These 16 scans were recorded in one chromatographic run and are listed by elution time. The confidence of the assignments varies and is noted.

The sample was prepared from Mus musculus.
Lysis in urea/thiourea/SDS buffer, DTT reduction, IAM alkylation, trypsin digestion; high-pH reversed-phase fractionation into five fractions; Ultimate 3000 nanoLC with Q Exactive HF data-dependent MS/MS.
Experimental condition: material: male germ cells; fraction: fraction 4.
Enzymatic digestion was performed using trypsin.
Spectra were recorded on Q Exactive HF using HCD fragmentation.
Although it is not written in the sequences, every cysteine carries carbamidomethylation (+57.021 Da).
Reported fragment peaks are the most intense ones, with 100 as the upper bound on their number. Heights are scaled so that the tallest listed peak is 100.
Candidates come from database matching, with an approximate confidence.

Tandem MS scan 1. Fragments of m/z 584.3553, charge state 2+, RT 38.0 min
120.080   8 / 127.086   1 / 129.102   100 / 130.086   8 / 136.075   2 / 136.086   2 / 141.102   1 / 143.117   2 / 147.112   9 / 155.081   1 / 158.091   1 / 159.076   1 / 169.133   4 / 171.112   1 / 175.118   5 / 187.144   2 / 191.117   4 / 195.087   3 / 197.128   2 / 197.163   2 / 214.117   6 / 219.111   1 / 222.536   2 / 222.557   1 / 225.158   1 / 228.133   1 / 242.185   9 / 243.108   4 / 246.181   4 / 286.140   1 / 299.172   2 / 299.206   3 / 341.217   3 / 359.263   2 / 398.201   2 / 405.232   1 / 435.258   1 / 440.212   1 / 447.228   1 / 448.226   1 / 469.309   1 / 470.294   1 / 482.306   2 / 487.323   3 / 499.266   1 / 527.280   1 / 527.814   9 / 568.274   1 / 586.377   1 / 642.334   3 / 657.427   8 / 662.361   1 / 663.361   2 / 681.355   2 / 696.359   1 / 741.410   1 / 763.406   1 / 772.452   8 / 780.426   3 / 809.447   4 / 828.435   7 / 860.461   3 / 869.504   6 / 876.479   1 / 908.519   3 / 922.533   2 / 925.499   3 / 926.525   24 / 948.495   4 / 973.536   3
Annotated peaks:
y1: 147.112
y2: 246.181
y3: 359.263
y4: 487.323
y6: 657.427
y7: 772.452
y8: 869.504
y8 2+: 435.258
y9: 926.525
y10 2+: 527.814
b2: 242.185
b3: 299.206
b8: 809.447
b8 2+: 405.232
b9: 922.533
y1-H2O: 129.102
y1-NH3: 130.086
y4-H2O: 469.309
y4-NH3: 470.294
b2-NH3: 225.158
int. N[Deamidated]AV: 286.140
int. AVQ: 299.172
int. VQL: 341.217
int. KGPN[Deamidated]: 398.201
Match: IKGPN[Deamidated]AVQLVK
Confidence in the match: 99%
Modified residues: deamidation on N5
Explained intensity: 67%
Bond coverage: 9 of 10
Taxon: Mus musculus

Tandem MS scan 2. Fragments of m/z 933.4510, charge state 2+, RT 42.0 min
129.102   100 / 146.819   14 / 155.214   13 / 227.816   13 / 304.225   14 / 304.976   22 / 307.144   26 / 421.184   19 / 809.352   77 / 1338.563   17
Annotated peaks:
y2: 307.144
y3: 421.184
y7: 809.352
y11: 1338.563
y1-H2O: 129.102
Match: KLTALDYHNPSGFNCK with an M+1 precursor
Confidence in the match: 90%
Modified residues: only the fixed ones
Explained intensity: 76%
Bond coverage: 4 of 15
Taxon: Mus musculus

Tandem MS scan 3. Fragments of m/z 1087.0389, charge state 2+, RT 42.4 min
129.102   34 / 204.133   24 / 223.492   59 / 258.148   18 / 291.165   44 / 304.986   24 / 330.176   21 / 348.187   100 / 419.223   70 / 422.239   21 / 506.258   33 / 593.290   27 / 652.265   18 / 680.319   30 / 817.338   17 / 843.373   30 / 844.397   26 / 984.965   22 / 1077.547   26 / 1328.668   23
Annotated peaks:
y2: 204.133
y3: 291.165
y4: 348.187
y5: 419.223
y6: 506.258
y7: 593.290
y8: 680.319
y9: 843.373
b2: 258.148
y1-H2O: 129.102
y4-H2O: 330.176
precursor-NH3 2+: 1077.547
Match: KEDLFGRPSQGLYSSSAGSGK with an M+2 precursor
Confidence in the match: 90%
Modified residues: none
Explained intensity: 68%
Bond coverage: 9 of 20
Taxon: Mus musculus

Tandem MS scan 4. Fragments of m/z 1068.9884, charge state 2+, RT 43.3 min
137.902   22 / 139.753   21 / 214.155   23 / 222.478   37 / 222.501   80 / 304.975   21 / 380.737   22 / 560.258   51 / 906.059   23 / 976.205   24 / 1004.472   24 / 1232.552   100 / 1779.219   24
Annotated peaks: no assignments
Match: no confident match

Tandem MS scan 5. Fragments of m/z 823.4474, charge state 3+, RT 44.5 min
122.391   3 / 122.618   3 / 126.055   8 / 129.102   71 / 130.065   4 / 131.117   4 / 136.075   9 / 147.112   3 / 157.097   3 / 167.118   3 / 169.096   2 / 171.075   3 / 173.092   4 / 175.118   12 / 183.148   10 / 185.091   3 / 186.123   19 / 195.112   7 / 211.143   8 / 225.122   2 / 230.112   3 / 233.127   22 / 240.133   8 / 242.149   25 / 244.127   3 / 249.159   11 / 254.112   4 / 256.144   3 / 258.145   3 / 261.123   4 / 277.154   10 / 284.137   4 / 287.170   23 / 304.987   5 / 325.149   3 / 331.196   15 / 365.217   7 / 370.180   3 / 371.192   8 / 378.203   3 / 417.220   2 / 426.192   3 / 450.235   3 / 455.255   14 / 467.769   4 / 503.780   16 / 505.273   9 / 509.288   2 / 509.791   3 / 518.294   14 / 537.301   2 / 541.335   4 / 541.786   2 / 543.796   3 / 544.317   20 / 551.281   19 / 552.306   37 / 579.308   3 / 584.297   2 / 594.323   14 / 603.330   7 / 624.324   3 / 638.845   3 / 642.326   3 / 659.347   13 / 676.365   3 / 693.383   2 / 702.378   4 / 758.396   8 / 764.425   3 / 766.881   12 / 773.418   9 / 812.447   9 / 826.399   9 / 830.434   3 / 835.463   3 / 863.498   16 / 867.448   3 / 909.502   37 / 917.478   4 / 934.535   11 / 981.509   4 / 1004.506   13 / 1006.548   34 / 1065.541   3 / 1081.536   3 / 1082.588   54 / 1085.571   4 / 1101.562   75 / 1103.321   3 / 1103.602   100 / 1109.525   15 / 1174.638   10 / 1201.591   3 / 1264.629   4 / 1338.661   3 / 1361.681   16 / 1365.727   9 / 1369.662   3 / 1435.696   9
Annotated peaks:
y1: 147.112
y3: 331.196
y5: 541.335
y8: 812.447
y9: 909.502
y9 2+: 455.255
y10: 1006.548
y10 2+: 503.780
y11: 1103.602
y11 2+: 552.306
y12: 1174.638
b2: 242.149
b3: 371.192
b6: 693.383
b7: 764.425
b8: 863.498
b9: 934.535
b9 2+: 467.769
b10 2+: 518.294
b14: 1365.727
y1-H2O: 129.102
y3-H2O 2+: 157.097
y11-NH3 2+: 543.796
b2-NH3: 225.122
b5-NH3: 579.308
b6-NH3: 676.365
b10-H2O 2+: 509.288
b12-H2O 2+: 603.330
b13-H2O 2+: 638.845
b21-NH3 2+: 1004.506
int. AAP: 240.133
int. TAA: 244.127
int. PPAV: 365.217
int. PPAVAT: 537.301
Match: LQEKPPAVATSTAAPPPPSSPLPSK
Confidence in the match: 99%
Modified residues: none
Explained intensity: 48%
Bond coverage: 15 of 24

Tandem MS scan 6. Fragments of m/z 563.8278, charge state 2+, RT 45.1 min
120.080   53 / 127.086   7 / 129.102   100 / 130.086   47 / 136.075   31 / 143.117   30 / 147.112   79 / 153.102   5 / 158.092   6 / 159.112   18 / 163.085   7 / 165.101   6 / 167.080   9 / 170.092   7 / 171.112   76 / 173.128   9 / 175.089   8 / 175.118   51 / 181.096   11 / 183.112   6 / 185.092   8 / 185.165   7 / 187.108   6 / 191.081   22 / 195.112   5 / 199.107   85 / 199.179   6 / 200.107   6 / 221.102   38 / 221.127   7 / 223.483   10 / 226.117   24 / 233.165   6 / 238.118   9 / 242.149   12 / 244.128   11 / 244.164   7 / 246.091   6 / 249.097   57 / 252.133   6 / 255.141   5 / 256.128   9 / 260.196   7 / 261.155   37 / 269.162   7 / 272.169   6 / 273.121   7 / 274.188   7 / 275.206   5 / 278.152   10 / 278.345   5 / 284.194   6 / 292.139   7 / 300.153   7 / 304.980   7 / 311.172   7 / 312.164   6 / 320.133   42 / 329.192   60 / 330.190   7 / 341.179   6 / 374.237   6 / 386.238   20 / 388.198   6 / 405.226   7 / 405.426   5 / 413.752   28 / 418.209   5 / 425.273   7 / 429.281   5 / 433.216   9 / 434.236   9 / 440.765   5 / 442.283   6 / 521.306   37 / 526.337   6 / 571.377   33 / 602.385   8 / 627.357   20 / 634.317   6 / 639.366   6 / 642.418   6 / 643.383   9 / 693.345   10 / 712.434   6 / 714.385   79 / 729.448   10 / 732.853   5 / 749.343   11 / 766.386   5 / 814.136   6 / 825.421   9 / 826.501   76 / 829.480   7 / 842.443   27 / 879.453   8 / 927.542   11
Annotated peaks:
y1: 147.112
y2: 260.196
y5: 571.377
y6: 642.418
y7: 729.448
y8: 826.501
y8 2+: 413.752
y9: 927.542
b2: 199.107
b3: 300.153
y1-H2O: 129.102
y1-NH3: 130.086
b2-H2O: 181.096
b7-H2O: 634.317
a2: 171.112
int. PSA-H2O: 238.118
int. PSA: 256.128
int. PTLL: 425.273
Match: TPTPSAPTLLK with an M+1 precursor
Confidence in the match: 99%
Modified residues: none
Explained intensity: 36%
Bond coverage: 7 of 10

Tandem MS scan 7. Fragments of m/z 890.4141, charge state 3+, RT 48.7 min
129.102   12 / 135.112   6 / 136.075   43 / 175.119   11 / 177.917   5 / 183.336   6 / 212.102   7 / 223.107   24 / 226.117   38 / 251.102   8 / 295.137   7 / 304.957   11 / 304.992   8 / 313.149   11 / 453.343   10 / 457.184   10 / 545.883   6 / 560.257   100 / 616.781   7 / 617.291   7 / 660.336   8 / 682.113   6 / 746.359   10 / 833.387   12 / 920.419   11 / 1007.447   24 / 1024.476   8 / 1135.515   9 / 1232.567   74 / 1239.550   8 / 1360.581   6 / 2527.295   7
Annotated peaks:
y1: 175.119
y4: 560.257
y6: 746.359
y7: 833.387
y8: 920.419
y9: 1007.447
y10: 1135.515
y11: 1232.567
y11 2+: 616.781
int. PN: 212.102
int. SY-CO: 223.107
int. QP: 226.117
int. SY: 251.102
int. TPN-H2O: 295.137
int. TPN: 313.149
immonium Y: 136.075
Match: TTTPNM[Oxidation]NPAISYQPQSSSSVPCQR with an M+2 precursor
Confidence in the match: 80%

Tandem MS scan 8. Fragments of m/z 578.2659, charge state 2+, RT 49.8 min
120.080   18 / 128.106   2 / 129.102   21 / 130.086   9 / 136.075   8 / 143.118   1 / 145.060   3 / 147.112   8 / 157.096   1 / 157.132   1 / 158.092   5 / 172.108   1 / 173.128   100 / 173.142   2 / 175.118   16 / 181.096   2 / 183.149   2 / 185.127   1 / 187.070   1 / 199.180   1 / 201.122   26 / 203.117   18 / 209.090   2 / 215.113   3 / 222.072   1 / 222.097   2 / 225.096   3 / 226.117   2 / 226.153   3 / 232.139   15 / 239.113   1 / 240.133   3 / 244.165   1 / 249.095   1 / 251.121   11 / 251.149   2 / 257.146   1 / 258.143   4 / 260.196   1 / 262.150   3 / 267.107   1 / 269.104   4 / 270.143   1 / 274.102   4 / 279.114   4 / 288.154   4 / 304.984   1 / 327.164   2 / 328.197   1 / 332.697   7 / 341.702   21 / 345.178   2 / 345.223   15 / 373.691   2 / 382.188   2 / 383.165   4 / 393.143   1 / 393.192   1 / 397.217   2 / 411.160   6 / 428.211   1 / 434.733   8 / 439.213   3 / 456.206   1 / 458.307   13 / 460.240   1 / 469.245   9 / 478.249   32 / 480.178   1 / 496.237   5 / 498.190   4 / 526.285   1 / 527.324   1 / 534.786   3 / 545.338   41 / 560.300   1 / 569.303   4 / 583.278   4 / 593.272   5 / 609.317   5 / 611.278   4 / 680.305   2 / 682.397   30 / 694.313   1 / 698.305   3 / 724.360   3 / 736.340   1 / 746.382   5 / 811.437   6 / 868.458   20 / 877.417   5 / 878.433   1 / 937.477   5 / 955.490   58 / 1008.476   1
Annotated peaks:
y1: 147.112
y3: 439.213
y4: 496.237
y5: 609.317
y6: 746.382
y6 2+: 373.691
y7: 877.417
y8: 1008.476
b2: 279.114
y1-H2O: 129.102
y1-NH3: 130.086
y2-H2O: 258.143
a2: 251.121
immonium F: 120.080
immonium Y: 136.075
Match: FMMHLGYEK
Confidence in the match: 90%
Modified residues: none
Explained intensity: 16%
Bond coverage: 7 of 8
Taxon: Mus musculus

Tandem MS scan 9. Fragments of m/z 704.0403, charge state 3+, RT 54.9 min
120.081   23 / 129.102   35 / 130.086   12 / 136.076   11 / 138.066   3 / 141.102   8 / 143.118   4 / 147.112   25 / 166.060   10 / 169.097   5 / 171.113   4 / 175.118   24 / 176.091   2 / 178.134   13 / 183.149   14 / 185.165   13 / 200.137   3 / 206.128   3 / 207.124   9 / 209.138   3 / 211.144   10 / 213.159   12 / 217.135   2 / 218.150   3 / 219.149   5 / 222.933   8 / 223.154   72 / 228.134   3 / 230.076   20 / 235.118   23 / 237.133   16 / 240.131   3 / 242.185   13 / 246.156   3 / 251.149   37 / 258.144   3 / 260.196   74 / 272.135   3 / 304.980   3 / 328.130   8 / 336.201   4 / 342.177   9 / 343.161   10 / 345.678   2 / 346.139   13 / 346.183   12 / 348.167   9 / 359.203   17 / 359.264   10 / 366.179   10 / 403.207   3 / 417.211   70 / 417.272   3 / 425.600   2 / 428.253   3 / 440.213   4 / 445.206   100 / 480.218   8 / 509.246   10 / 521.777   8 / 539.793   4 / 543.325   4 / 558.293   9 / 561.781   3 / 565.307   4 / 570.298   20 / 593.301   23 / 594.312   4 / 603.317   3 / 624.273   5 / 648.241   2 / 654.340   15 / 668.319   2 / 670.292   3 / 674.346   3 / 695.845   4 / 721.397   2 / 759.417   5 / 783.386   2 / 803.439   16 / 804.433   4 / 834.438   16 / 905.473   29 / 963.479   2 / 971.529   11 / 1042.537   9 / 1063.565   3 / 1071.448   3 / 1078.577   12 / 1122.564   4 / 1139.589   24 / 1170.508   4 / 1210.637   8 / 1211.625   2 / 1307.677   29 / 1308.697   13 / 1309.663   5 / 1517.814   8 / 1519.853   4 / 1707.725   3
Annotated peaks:
y1: 175.118
y3: 359.203
y5: 543.325
y7: 834.438
y8: 905.473
y9: 1042.537
y9 2+: 521.777
y10: 1139.589
y10 2+: 570.298
y11: 1210.637
y12: 1307.677
y12 2+: 654.340
y14: 1517.814
y14 2+: 759.417
b2: 251.149
b3: 366.179
b4: 480.218
b5: 593.301
b6 2+: 345.678
b7: 803.439
b9: 971.529
b11 2+: 603.317
y3-NH3: 342.177
y4-NH3 2+: 228.134
y10-NH3: 1122.564
y10-NH3 2+: 561.781
b3-H2O: 348.167
b11-H2O 2+: 594.312
a2: 223.154
a5: 565.307
int. IN[Deamidated]N: 343.161
int. PAPH: 403.207
int. N[Deamidated]NLP: 440.213
immonium Y: 136.076
Match: HIN[Deamidated]NLPLPAPHAQYAIPSR
Confidence in the match: 95%
Competing matches: HINN[Deamidated]LPLPAPHAQYAIPSR (5%)
Modified residues: deamidation on N3
Explained intensity: 39%
Bond coverage: 14 of 18
Taxon: Mus musculus

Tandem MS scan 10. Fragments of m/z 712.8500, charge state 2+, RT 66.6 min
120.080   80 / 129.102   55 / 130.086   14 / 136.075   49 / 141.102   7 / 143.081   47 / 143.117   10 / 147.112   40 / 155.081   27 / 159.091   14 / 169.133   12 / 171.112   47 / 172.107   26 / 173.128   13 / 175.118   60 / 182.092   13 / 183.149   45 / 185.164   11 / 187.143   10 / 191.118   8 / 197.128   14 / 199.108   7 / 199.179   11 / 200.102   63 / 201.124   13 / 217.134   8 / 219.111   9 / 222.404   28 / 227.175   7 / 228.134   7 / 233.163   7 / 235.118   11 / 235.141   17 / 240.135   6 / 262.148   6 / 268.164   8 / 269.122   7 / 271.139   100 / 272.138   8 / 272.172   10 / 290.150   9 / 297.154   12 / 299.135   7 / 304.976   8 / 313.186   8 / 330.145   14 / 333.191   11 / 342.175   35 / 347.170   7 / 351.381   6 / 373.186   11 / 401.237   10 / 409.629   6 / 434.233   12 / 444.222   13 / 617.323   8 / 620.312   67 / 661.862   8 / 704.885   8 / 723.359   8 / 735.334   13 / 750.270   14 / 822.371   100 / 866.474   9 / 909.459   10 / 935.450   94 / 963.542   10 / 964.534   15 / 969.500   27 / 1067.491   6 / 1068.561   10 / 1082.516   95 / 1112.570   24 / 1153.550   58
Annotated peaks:
y1: 175.118
y2: 262.148
y3: 333.191
y4: 434.233
y5: 620.312
y6: 735.334
y7: 822.371
y8: 935.450
y9: 1082.516
y10: 1153.550
b2: 143.081
b3: 271.139
b4: 342.175
int. AQ-CO: 172.107
int. LS-CO: 173.128
int. AF-CO: 191.118
int. AQ: 200.102
int. LS: 201.124
int. AF: 219.111
int. QAF: 347.170
immonium F: 120.080
immonium W: 159.091
Match: AAQAFLSDWTASR with an M+1 precursor
Confidence in the match: 99%
Modified residues: none
Explained intensity: 55%
Bond coverage: 11 of 12
Taxon: Mus musculus

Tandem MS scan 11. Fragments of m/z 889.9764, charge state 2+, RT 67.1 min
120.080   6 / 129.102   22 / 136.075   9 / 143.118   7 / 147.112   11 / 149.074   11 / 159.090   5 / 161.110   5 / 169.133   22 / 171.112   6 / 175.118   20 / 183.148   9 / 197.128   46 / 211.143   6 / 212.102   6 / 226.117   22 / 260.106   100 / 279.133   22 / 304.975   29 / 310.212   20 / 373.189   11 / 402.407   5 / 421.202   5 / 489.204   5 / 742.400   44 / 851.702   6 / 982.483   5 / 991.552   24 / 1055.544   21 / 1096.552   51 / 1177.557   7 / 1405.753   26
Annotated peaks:
y1: 147.112
y7: 742.400
y10: 1096.552
y13: 1405.753
b2: 260.106
b3: 373.189
y1-H2O: 129.102
y9-NH3: 982.483
int. PV-CO: 169.133
int. IP-CO: 183.148
int. PV: 197.128
int. IP: 211.143
int. PQ: 226.117
int. IPV: 310.212
Match: MQIPVLPQEPPSNSLK with an M+1 precursor
Confidence in the match: 90%
Modified residues: none
Explained intensity: 67%
Bond coverage: 5 of 15
Taxon: Mus musculus

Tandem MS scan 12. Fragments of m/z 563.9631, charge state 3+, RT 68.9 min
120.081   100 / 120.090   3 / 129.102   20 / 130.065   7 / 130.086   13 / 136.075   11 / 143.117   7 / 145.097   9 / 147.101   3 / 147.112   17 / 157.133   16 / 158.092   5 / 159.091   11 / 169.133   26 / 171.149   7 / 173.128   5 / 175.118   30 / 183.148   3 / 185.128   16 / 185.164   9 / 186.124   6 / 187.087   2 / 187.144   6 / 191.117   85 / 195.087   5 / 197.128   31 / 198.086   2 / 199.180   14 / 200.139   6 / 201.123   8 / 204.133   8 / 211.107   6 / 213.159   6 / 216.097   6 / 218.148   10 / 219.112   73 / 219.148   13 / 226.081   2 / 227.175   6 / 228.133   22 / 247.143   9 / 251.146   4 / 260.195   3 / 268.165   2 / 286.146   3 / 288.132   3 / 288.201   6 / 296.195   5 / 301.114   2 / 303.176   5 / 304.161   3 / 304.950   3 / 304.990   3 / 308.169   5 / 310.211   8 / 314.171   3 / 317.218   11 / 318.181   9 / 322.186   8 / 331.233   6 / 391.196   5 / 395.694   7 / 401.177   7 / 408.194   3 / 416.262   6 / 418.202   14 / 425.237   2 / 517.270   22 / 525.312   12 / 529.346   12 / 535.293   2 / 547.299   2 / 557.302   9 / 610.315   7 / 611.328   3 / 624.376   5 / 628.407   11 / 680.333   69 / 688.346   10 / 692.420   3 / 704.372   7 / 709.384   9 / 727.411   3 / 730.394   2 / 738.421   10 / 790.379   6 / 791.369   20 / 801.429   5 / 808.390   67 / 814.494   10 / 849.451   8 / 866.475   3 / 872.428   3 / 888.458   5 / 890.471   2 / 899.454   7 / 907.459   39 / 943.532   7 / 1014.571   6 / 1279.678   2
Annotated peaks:
y1: 175.118
y2: 322.186
y3 2+: 219.112
y5 2+: 304.161
y6: 704.372
b3 2+: 186.124
b5: 557.302
b6: 688.346
b7: 801.429
b8: 888.458
y1-NH3: 158.092
int. PLG: 268.165
immonium F: 120.081
Match: RLTADMISPPLGDFR with an M+1 precursor
Confidence in the match: 99%
Modified residues: none
Explained intensity: 23%
Bond coverage: 10 of 14
Taxon: Mus musculus

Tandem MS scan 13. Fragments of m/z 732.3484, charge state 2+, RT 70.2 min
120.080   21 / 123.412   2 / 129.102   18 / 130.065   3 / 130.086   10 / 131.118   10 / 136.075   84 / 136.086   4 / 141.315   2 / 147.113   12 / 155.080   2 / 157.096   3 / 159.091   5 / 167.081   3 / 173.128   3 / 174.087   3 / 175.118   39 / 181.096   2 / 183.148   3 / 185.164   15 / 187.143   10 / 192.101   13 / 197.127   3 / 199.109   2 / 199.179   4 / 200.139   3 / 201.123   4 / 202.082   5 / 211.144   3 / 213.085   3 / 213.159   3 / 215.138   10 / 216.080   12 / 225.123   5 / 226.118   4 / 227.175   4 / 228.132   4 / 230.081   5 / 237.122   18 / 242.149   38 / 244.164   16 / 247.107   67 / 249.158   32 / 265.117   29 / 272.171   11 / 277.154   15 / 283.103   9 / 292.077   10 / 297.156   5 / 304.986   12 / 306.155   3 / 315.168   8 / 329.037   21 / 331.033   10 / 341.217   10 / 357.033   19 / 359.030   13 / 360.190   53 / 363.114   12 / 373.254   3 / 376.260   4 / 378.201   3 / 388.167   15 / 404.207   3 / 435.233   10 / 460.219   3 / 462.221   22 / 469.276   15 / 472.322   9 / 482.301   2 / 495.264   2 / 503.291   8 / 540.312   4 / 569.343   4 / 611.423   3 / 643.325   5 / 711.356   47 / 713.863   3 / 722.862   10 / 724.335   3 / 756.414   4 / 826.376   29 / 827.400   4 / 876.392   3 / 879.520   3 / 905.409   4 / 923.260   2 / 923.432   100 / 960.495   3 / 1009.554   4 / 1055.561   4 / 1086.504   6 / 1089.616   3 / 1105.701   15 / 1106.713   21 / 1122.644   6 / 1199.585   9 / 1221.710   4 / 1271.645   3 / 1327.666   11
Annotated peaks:
y1: 175.118
y5: 711.356
y6: 826.376
y7: 923.432
y7 2+: 462.221
y8: 1086.504
y9: 1199.585
b2: 265.117
b3: 378.201
b2-H2O: 247.107
b3-H2O: 360.190
a2: 237.122
int. TL-CO: 187.143
int. TL-H2O: 197.127
int. PN[Deamidated]: 213.085
int. TL: 215.138
int. LY-CO: 249.158
int. LY: 277.154
immonium F: 120.080
immonium Y: 136.075
Match: YTLYPN[Deamidated]NFQFR
Confidence in the match: 98%
Modified residues: deamidation on N6
Explained intensity: 51%
Bond coverage: 6 of 10
Taxon: Mus musculus

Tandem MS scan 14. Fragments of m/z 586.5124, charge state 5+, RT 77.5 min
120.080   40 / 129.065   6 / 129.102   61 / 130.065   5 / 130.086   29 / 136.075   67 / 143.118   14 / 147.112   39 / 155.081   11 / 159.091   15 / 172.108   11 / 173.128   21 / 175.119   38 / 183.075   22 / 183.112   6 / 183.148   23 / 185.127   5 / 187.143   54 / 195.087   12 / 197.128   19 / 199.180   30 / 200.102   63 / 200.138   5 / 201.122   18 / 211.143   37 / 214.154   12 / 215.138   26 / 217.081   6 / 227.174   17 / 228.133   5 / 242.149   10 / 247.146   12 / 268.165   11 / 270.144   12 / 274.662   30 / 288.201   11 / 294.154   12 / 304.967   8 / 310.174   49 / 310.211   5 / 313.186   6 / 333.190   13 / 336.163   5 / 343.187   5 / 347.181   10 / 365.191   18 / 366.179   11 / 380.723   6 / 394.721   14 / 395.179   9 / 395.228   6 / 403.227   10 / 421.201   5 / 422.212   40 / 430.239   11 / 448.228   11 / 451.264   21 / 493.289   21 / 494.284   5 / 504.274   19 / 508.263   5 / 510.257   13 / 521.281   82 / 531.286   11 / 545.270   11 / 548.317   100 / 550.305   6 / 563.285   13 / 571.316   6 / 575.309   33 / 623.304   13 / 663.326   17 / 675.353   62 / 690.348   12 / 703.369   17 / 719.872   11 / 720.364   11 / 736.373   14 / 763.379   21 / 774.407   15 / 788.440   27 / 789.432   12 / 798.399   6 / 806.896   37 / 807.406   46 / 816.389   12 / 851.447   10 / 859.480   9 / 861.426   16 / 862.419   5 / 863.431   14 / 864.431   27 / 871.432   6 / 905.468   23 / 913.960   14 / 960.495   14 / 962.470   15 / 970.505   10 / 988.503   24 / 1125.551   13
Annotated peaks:
y1: 147.112
y2: 310.174
y4: 510.257
y7: 851.447
y8: 988.503
y9: 1125.551
y9 2+: 563.285
y11 2+: 663.326
y12 2+: 719.872
y13 2+: 763.379
y14 2+: 806.896
y15 2+: 863.431
y16 2+: 913.960
y17 2+: 970.505
b2: 228.133
b3: 365.191
b4: 422.212
b5: 521.281
b7: 675.353
b8: 788.440
b8 2+: 394.721
b9: 859.480
b9 2+: 430.239
y1-H2O: 129.102
y1-NH3: 130.086
y3-H2O: 421.201
b3-H2O: 347.181
a2: 200.138
a5: 493.289
int. GIA: 242.149
int. PGI: 268.165
int. HGV: 294.154
int. IAQ: 313.186
immonium Y: 136.075
Match: NIHGVPGIAQLTLSSLAEHHEVLAEYK with an M+2 precursor
Confidence in the match: 99%
Modified residues: none
Explained intensity: 41%
Bond coverage: 20 of 26
Taxon: Mus musculus

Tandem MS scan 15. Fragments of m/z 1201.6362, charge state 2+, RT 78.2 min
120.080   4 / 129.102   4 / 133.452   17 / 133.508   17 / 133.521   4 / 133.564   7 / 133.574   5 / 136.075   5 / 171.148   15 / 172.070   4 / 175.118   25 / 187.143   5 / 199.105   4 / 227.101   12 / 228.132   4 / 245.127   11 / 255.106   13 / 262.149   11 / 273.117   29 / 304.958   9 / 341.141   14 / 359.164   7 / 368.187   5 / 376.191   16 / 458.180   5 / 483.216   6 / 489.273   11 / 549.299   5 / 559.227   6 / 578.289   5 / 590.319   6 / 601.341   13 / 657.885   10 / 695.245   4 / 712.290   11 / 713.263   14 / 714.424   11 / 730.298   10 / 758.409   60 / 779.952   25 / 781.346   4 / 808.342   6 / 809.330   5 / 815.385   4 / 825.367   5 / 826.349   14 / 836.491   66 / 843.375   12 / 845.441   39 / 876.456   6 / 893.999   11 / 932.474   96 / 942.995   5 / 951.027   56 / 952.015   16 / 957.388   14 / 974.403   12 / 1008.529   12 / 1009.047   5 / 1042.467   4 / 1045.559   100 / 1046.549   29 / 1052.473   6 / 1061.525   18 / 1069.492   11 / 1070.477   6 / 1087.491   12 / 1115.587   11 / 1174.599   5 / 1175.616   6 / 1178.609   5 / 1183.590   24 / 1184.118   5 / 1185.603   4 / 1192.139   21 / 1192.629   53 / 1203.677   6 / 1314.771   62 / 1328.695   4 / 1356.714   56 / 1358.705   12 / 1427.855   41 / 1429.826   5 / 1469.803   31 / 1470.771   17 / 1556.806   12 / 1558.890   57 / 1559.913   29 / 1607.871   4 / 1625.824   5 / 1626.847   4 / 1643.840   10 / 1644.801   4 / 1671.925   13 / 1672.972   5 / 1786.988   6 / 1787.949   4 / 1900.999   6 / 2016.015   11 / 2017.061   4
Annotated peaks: no assignments
Match: unassigned

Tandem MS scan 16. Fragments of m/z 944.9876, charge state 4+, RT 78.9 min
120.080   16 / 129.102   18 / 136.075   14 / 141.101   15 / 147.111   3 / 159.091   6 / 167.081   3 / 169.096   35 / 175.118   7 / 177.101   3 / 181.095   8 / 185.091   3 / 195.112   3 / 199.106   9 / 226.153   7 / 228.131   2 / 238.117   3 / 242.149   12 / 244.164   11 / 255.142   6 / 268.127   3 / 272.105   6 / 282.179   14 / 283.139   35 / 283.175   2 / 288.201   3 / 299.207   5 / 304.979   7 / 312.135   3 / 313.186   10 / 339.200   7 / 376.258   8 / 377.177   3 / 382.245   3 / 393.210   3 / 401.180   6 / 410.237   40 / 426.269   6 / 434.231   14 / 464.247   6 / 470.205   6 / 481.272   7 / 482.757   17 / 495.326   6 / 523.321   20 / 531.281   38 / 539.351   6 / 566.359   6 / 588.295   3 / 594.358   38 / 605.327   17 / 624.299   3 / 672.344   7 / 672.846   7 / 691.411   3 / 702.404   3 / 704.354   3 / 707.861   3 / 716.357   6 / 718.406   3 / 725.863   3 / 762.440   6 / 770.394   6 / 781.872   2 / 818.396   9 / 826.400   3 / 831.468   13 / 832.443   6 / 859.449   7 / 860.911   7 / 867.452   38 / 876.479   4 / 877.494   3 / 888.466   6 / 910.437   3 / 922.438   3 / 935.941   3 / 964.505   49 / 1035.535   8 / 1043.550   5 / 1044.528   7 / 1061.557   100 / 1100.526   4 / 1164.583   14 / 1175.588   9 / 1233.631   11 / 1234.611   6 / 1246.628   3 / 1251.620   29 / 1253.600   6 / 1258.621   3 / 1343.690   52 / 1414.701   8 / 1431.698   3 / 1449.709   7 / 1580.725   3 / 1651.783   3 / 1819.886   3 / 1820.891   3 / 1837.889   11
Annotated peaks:
y1: 147.111
y2: 244.164
y7: 770.394
y8: 867.452
y8 2+: 434.231
y9: 964.505
y9 2+: 482.757
y10: 1061.557
y10 2+: 531.281
y11: 1175.588
y11 2+: 588.295
y12: 1246.628
y13: 1343.690
y13 2+: 672.344
y14: 1414.701
y14 2+: 707.861
b2: 226.153
b3: 313.186
b4: 426.269
b5: 539.351
b6: 702.404
b7: 831.468
b8: 888.466
b9: 1035.535
b10: 1164.583
b11: 1251.620
b13: 1449.709
b14: 1580.725
b15: 1651.783
b15 2+: 826.400
b17: 1837.889
y1-H2O: 129.102
y10-H2O: 1043.550
y10-NH3: 1044.528
y17-NH3 2+: 876.479
b11-H2O: 1233.631
b11-NH3: 1234.611
b13-H2O: 1431.698
b13-H2O 2+: 716.357
b14-H2O 2+: 781.872
b16-H2O 2+: 860.911
b17-H2O: 1819.886
b17-NH3: 1820.891
b17-H2O 2+: 910.437
int. PA-CO: 141.101
int. PS-H2O: 167.081
int. PA: 169.096
int. PT-H2O: 181.095
int. PS: 185.091
int. PP: 195.112
int. PT: 199.106
int. LQ: 242.149
int. PAL: 282.179
int. PAN: 283.139
int. PTMA: 401.180
int. PALQ: 410.237
int. PALQL: 523.321
int. PALQLA: 594.358
immonium F: 120.080
immonium Y: 136.075
y13 2+ isotope: 672.846
Match: KPSLLYEGFESPTMASVPALQLAPANPPPPEVSNPK with an M+3 precursor
Confidence in the match: 98%
Modified residues: none
Explained intensity: 82%
Bond coverage: 24 of 35
Taxon: Mus musculus